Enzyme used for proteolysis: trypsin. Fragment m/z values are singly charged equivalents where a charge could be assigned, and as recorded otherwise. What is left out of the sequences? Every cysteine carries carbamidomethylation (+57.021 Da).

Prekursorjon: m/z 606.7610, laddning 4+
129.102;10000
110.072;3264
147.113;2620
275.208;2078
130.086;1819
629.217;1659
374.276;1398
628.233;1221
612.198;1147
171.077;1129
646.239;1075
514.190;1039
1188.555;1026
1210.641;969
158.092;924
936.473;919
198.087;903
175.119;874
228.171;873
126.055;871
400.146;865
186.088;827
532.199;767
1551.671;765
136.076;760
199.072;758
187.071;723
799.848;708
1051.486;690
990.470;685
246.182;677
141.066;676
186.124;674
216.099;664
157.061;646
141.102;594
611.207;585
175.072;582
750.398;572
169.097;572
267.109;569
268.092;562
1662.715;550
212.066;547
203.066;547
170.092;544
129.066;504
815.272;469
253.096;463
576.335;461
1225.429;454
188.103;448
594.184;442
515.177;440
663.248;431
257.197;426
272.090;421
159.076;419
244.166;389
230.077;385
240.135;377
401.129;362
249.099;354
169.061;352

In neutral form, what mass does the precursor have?
2423.015 Da, found by subtracting 1.00728 from the m/z and multiplying the difference by 4.

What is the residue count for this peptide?
A total of 22 residues.

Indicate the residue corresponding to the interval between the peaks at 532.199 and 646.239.
Observed 114.040, residue mass 114.043, matched to asparagine (N).

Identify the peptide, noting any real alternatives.
QSSDNNVQSM(+15.99)EHDGESSSDVKK
Assignment confidence: 99%

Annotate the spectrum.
{"147.113": "y1", "275.208": "y2", "374.276": "y3", "576.335": "y5", "750.398": "y7", "936.473": "y9", "1051.486": "y10", "1188.555": "y11", "1551.671": "y14", "216.099": "b2", "532.199": "b5", "646.239": "b6", "129.102": "y1-H2O", "130.086": "y1-NH3", "257.197": "y2-H2O", "1662.715": "y15-NH3", "198.087": "b2-H2O", "199.072": "b2-NH3", "400.146": "b4-H2O", "401.129": "b4-NH3", "514.190": "b5-H2O", "515.177": "b5-NH3", "628.233": "b6-H2O", "629.217": "b6-NH3", "188.103": "a2", "157.061": "internal SS-H2O", "159.076": "internal GE-CO", "169.061": "internal GE-H2O", "175.072": "internal SS", "187.071": "internal GE", "203.066": "internal SD", "228.171": "internal VK", "230.077": "internal DN", "249.099": "internal EH-H2O", "267.109": "internal EH", "110.072": "imm H"}

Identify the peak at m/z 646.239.
m/z: 646.239 | Ion: b6 | Description: the first 6 residues (QSSDNN), charge 1+

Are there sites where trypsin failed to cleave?
The number of missed sites is 1: after K21.

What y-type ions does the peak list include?
y1, y2, y3, y5, y7, y9, y10, y11 and y14.

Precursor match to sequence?
Theoretical m/z = 606.7608, thus error = +0.2 ppm.